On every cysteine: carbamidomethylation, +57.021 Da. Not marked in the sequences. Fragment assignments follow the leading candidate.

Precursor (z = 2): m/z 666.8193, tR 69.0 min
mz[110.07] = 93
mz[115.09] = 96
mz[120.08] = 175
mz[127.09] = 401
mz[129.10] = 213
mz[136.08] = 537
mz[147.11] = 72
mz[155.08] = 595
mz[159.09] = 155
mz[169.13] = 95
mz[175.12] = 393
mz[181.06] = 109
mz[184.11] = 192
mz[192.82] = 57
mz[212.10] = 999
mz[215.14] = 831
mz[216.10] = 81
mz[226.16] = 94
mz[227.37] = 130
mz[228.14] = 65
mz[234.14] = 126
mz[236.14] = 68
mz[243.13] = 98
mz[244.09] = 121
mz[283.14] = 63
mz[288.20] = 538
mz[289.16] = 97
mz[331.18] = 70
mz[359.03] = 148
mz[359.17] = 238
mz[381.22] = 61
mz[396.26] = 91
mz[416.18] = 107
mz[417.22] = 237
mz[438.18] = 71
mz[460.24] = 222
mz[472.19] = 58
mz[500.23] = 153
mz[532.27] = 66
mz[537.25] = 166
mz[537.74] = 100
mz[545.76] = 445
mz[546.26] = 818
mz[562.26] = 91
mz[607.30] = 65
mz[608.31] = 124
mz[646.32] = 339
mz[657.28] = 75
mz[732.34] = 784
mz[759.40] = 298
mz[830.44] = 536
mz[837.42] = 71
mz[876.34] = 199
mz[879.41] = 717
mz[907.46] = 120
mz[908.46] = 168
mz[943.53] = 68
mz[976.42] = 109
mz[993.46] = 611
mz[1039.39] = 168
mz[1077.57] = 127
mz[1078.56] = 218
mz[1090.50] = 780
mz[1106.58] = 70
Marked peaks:
175.12: y1 +R
289.16: y2 +N
417.22: y3 +Q
546.26: y4 +E
732.34: y5 +W
879.41: y6 +F
993.46: y7 +N
1090.50: y8 +P
545.76: y8^2+
243.13: b2 +EL
976.42: y7-17
537.25: y8-17^2+
215.14: a2
184.11: internal PN-28
212.10: internal PN
359.17: internal PNF
120.08: imm. F
159.09: imm. W
Hits:
- ELPNFWEQNR (confidence 99%)
Chemical formula: C60H85N17O18 | Calculated mass: 1331.6258 Da | Share of listed intensity explained: 51% | Organism: Homo sapiens | Precursor neutral mass: 1331.624 Da
Another precursor seems to contribute: QDAYDGKDYIALNEDLR, 3+, precursor 666.98. Ions: b2 244.09, y2 288.20, y4 532.27, y5 646.32, y6 759.40, y7 830.44, y8 943.53

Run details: The origin of the sample is Homo sapiens. Sample conditions: strain: ARPE-19; material: late endosomes; genotype: wild type. Digestion: trypsin. Note that the instrument was Q Exactive HF.